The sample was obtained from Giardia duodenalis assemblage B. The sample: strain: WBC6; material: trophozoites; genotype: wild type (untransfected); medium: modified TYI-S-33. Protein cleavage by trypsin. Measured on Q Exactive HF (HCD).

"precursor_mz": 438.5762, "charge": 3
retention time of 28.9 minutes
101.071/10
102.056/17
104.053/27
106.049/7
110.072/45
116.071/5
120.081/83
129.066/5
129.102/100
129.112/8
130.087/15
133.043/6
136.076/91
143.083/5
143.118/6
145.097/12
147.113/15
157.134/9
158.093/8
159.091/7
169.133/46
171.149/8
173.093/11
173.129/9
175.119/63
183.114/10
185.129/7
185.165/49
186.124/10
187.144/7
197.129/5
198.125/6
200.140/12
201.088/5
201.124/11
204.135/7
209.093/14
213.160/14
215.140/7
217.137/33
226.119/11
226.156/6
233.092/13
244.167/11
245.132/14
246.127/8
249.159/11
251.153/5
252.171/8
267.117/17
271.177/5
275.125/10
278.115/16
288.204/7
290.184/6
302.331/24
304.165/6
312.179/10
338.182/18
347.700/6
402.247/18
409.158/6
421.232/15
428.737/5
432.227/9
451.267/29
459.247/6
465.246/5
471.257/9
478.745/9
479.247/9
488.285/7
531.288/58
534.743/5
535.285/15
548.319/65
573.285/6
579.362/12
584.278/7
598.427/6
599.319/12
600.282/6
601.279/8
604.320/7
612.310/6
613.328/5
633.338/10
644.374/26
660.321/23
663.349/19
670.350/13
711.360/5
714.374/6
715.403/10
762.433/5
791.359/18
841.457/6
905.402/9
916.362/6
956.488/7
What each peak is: immonium Q at 101.071, immonium E at 102.056, immonium R at 129.112, y1-NH3 at 158.093, y1 at 175.119, b2 at 186.124, b3-NH3 at 226.119, y2-NH3 at 271.177, y2 at 288.204, y3 at 402.247, b5 at 471.257, y4 at 531.288, b6 at 599.319, y5 at 644.374, b7 at 670.350, y6 at 715.403
Proposed peptides:
1. GKGVEQALENIR: 99%
Modifications: none; Calculated monoisotopic mass: 1312.7099 Da; Precursor error: -2.4 ppm; Explained intensity: 18%; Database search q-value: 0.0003; Protein match: phosphopyruvate hydratase (QR46_0277, A0A132P053); Protein positions: 63-74; Measured neutral mass: 1312.707 Da; Order not fixed by the main ion series: G1-K2, G3-E5